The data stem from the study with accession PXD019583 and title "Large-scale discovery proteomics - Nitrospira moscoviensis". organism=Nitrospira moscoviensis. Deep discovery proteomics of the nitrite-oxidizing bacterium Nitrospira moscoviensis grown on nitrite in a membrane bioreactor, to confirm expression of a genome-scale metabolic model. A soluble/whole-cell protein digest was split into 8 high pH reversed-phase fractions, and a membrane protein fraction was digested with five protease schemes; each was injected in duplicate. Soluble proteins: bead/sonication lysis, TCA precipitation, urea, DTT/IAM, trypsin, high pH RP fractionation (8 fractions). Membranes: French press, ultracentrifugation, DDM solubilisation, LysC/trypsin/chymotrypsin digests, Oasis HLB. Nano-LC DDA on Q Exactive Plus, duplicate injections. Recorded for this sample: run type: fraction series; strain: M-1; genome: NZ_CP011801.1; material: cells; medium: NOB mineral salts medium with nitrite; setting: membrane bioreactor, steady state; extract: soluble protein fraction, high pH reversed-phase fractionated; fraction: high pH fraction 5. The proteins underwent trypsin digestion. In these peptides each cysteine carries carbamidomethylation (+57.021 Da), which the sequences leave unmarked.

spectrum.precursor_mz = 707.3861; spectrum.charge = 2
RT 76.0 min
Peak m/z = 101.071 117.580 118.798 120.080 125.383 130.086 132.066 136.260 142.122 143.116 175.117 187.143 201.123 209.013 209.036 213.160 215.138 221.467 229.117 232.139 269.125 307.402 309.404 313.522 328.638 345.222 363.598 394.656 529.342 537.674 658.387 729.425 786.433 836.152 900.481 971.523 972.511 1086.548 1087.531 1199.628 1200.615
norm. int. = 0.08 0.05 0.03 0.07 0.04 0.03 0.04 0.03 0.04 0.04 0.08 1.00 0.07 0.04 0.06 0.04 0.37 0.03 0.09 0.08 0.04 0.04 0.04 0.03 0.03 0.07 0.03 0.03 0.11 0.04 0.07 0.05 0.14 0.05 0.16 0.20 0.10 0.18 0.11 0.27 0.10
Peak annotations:
* 187.143 = a2
* 215.138 = b2
* 1199.628 = y12
* 971.523 = y10
* 1086.548 = y11
* 900.481 = y9
* 786.433 = y8
* 529.342 = y5
* 229.117 = int(LD)
* 232.139 = y2
* 175.117 = y1
* 345.222 = y3
* 201.123 = int(LD-CO)
* 658.387 = y6
* 729.425 = y7
Best candidate: TILDANGAEALLGR (very strong, 99%)
Modified residues: none
Elemental formula: C60H104N18O21
Theoretical neutral mass: 1412.7623 Da
Error: -3.3 ppm
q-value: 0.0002
Species: Nitrospira moscoviensis
Measured neutral mass: 1412.758 Da
Order not fixed by the main ion series: T1-I2, A10-L11